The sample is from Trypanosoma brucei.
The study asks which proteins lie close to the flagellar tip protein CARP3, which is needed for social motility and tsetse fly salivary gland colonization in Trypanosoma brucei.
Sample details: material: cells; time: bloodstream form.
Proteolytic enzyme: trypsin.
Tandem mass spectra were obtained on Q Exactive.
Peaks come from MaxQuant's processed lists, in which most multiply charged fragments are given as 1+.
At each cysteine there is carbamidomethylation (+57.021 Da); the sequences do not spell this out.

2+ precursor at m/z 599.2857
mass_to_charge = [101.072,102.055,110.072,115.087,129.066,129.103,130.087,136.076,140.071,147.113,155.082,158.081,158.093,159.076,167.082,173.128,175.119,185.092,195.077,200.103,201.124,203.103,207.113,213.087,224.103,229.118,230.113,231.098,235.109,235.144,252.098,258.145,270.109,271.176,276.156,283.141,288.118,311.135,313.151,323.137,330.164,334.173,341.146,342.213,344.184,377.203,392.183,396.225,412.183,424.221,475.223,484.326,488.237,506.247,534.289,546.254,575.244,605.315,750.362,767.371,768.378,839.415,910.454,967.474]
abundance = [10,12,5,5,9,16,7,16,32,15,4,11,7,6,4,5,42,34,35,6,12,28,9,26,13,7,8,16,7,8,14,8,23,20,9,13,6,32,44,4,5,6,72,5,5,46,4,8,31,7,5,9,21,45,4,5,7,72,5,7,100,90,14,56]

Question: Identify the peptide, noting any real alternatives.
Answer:
  ETGAAYVETEK 0.99

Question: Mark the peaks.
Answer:
  101.072 internal GA-CO
  102.055 a1
  129.066 internal GA
  129.103 y1-H2O
  130.087 y1-NH3
  136.076 imm. Y
  147.113 y1
  159.076 internal TG
  200.103 internal GAA
  201.124 internal VE-CO
  203.103 a2
  207.113 internal AY-CO
  213.087 b2-H2O
  229.118 internal VE
  230.113 internal TGA
  231.098 b2
  235.109 internal AY
  258.145 y2-H2O
  270.109 b3-H2O
  276.156 y2
  288.118 b3
  330.164 internal VET
  341.146 b4-H2O
  377.203 y3
  392.183 internal YVE
  412.183 b5-H2O
  488.237 y4-H2O
  506.247 y4
  575.244 b6-H2O
  605.315 y5
  750.362 y6-H2O
  768.378 y6
  839.415 y7
  910.454 y8
  967.474 y9

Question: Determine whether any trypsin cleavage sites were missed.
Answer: Missed cleavages: none.

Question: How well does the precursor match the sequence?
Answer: Calc. m/z 599.2853, error +0.6 ppm.

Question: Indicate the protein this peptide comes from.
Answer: Eukaryotic release factor 3, putative (Tb11.02.4030, Q385F3), residues 327 to 337.

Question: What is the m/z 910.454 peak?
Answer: Peak at m/z 910.454, assigned y8: the last 8 residues (AAYVETEK), charge 1+.